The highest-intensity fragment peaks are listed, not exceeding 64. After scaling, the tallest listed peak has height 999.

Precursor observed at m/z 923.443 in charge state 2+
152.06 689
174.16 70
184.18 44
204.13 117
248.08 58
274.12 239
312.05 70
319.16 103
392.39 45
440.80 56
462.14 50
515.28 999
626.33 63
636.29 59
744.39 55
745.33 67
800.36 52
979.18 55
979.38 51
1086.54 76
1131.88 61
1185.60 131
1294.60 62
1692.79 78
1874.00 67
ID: IC(cam)SWNVDNLTQPVDGK (probable)
Modifications: carbamidomethylation on C2 | Formula: C79H124N22O27S | Calculated monoisotopic mass: 1844.8727 Da | Share of listed intensity explained: 52% | Protein's organism: Caenorhabditis elegans | Observed mass: 1844.871 Da
Fragment assignments:
152.06 689 unassigned
174.16 70 unassigned
184.18 44 unassigned
204.13 117 y2
248.08 58 unassigned
274.12 239 b2
312.05 70 unassigned
319.16 103 y3
392.39 45 unassigned
440.80 56 unassigned
462.14 50 unassigned
515.28 999 y5
626.33 63 y6-NH3
636.29 59 unassigned
744.39 55 y7
745.33 67 unassigned
800.36 52 unassigned
979.18 55 unassigned
979.38 51 unassigned
1086.54 76 y10
1131.88 61 unassigned
1185.60 131 y11
1294.60 62 unassigned
1692.79 78 unassigned
1874.00 67 unassigned

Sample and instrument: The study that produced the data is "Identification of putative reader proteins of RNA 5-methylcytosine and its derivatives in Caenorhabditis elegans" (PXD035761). The sample material stems from Caenorhabditis elegans. Conditions of this sample: material: whole worm lysate, RNA bait pulldown; time: gravid adult; medium: NGM plates with E. coli HB101. The digesting enzyme was trypsin. The mass spectrometer was Q Exactive. Multiply charged fragments may be listed at their singly charged m/z, since the data were charge-deconvoluted.